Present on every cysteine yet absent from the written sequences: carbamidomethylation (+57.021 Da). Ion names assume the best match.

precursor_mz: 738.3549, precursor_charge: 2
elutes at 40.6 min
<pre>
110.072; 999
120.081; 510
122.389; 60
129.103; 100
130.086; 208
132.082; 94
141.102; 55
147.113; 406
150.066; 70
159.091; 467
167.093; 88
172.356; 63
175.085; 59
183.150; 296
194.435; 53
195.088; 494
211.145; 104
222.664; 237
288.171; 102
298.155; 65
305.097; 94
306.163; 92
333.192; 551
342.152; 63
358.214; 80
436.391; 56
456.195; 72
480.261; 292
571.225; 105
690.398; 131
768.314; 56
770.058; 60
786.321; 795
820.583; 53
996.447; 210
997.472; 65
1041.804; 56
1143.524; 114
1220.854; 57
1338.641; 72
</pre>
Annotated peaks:
| m/z | ion |
|---|---|
| 147.113 | y1 +K |
| 333.192 | y2 +W |
| 480.261 | y3 +F |
| 690.398 | y5 +PI |
| 1338.641 | y11 |
| 195.088 | b2 +HG |
| 342.152 | b3 +F |
| 456.195 | b4 +N |
| 571.225 | b5 +D |
| 786.321 | b7 +TN |
| 996.447 | b9 +PI |
| 1143.524 | b10 +F |
| 129.103 | y1-18 |
| 130.086 | y1-17 |
| 768.314 | b7-18 |
| 167.093 | a2 |
| 183.150 | internal PI-28 |
| 211.145 | internal PI |
| 358.214 | internal PIF |
| 110.072 | imm. H |
| 120.081 | imm. F |
| 159.091 | imm. W |
Likeliest peptide: HGFNDTNPIFWK - 90%
Elemental formula: C70H94N18O18
Precursor error: -2.8 ppm
Intensity explained: 82%
Bonds covered: 9 of 11
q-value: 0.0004
Residues the ladder does not order: T6-N7, P8-I9

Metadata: Organism of origin: Sordaria macrospora. The sample: genotype: wild type; medium: SWG medium. For digestion, trypsin was used. MS/MS on Q Exactive HF, fragmentation by HCD.